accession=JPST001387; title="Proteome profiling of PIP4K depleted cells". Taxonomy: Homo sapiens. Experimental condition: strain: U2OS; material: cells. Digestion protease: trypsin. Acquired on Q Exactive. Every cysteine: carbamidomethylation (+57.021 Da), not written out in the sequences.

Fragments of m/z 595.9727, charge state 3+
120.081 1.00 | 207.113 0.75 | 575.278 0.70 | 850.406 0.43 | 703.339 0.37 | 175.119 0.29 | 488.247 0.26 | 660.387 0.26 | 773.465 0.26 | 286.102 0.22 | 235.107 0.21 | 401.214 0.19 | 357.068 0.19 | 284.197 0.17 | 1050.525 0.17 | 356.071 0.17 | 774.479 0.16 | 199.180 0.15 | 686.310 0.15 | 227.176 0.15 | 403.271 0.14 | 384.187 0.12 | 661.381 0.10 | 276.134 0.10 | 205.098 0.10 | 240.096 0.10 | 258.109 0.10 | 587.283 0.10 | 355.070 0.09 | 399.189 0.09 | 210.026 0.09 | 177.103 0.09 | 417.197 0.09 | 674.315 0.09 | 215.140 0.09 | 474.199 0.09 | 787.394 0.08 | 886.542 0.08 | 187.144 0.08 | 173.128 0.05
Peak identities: {"y1+": 175.119, "y3+": 401.214, "y4+": 488.247, "y5+": 575.278, "y6+": 703.339, "y7+": 850.406, "y9+": 1050.525, "b2+": 235.107, "y3-NH3+": 384.187, "y6-NH3+": 686.310, "y7-NH3++": 417.197, "a2+": 207.113, "TL-CO internal": 187.144, "LL-CO internal": 199.180, "TL internal": 215.140, "LL internal": 227.176, "FQ internal": 276.134, "imm(F)": 120.081}
Match: SFSSTLLSIFQSSPER, 50%; alternatively SFSSTLLSLFQSSPER, 50%
Mass alone cannot separate the I and L versions.
Observed mass: 1784.896 Da